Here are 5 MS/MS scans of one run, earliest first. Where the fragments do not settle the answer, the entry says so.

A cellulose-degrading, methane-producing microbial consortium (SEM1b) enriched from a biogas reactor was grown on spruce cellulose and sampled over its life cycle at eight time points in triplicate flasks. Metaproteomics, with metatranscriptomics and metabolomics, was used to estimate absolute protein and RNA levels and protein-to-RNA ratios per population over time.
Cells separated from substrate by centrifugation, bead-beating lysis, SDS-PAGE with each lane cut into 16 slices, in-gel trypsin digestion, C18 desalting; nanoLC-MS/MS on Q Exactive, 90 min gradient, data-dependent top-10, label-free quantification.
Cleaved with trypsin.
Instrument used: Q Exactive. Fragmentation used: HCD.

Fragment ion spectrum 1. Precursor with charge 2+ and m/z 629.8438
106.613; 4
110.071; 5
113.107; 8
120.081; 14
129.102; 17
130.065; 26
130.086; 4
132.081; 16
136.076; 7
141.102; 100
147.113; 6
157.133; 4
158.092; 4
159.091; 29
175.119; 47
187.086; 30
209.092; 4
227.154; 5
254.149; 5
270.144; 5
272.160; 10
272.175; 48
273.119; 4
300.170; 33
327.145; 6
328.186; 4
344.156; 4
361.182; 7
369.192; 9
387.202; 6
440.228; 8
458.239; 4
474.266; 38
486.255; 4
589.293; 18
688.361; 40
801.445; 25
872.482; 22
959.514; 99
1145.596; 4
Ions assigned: y1 at 175.119 | y3 at 361.182 | y4 at 474.266 | y8 at 959.514 | b2 at 300.170 | y1-NH3 at 158.092 | y3-NH3 at 344.156 | a2 at 272.175 | internal LEDK at 486.255 | immonium W at 159.091
Likeliest peptide: WILEDKLDAR
Assignment confidence: uncertain

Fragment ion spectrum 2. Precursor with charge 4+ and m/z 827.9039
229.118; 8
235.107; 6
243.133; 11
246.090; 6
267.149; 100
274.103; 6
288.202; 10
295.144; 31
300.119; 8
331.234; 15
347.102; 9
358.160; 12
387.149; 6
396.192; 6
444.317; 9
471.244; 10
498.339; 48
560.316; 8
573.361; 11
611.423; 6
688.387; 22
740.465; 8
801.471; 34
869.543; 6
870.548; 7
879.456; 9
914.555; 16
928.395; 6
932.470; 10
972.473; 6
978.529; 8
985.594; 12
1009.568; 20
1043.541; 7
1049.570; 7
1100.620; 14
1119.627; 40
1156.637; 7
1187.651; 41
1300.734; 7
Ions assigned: -
Likeliest peptide: not identified

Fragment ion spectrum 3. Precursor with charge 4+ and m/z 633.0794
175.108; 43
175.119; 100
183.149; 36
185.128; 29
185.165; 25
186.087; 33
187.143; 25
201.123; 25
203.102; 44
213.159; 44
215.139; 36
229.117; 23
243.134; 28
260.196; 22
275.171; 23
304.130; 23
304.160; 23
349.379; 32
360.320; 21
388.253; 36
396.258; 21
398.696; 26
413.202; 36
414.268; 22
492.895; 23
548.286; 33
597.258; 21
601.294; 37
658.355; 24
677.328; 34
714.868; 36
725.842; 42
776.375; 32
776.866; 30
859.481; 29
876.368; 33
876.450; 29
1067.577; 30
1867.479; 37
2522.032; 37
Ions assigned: -
Likeliest peptide: unidentified

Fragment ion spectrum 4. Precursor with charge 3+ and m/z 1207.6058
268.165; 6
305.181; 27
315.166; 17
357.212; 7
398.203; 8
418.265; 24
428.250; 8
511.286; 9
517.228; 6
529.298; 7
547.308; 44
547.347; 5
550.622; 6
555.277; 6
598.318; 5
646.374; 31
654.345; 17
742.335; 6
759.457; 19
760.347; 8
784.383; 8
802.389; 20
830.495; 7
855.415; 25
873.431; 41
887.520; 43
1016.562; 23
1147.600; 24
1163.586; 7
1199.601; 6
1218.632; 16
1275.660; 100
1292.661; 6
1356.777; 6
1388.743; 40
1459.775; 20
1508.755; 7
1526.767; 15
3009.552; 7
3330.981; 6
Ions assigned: -
Likeliest peptide: unassigned

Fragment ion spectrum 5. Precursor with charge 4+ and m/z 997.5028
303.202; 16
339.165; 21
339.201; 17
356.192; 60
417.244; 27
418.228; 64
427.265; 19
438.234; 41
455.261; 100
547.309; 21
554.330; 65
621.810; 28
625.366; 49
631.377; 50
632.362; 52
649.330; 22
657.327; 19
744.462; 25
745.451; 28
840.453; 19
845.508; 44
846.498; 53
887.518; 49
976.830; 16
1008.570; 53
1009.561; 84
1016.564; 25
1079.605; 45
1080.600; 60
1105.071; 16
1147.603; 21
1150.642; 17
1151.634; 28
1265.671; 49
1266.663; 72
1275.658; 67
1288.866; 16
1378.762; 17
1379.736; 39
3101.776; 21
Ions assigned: -
Likeliest peptide: no peptide assigned